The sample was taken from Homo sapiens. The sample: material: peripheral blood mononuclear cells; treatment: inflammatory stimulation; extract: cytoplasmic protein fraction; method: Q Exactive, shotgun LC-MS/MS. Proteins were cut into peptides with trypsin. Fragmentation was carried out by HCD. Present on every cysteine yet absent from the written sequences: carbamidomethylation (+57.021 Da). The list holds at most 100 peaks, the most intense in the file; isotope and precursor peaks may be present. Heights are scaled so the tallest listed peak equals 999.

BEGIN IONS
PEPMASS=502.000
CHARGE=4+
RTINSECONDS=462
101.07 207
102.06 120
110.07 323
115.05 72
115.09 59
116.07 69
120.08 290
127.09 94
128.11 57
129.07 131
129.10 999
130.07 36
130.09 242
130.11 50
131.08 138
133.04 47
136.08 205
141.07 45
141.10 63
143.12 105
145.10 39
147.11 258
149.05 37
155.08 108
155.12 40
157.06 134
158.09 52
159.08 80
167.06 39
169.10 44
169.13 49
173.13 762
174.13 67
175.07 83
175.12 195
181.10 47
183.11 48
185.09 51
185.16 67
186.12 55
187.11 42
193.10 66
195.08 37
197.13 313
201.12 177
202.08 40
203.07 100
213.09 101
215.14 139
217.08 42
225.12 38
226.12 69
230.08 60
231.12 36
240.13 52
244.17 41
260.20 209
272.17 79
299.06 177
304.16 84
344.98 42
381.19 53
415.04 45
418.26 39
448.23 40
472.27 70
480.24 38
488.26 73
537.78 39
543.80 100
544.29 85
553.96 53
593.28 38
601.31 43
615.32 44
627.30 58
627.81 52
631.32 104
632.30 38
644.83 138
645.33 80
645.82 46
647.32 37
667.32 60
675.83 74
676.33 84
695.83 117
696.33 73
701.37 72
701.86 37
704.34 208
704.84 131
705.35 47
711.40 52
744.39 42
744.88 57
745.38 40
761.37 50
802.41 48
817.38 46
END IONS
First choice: TVSDNSLSN(deam)SRGEGKPDLK
Posterior probability: 99%
Mods: deamidation on N9 | Molecular formula: C81H137N25O34 | Calculated mass: 2003.9760 Da | Intensity explained: 34% | Cleavages seen: 8 of 18 | Taxon: Homo sapiens | Stretches of unproven order: T1-V2, S3-S6, S10-K15, P16-D17
Peak annotations: 102.06 [imm. E]; 129.10 [y1-H2O]; 130.09 [y1-NH3]; 130.11 [y1-H2O+i]; 147.11 [y1]; 173.13 [a2]; 174.13 [a2+i]; 183.11 [b2-H2O]; 201.12 [b2]; 260.20 [y2]; 472.27 [y4]; 543.80 [y10²⁺]; 601.31 [y11²⁺]; 644.83 [y12²⁺]; 645.33 [y12²⁺+i]; 701.37 [y13²⁺]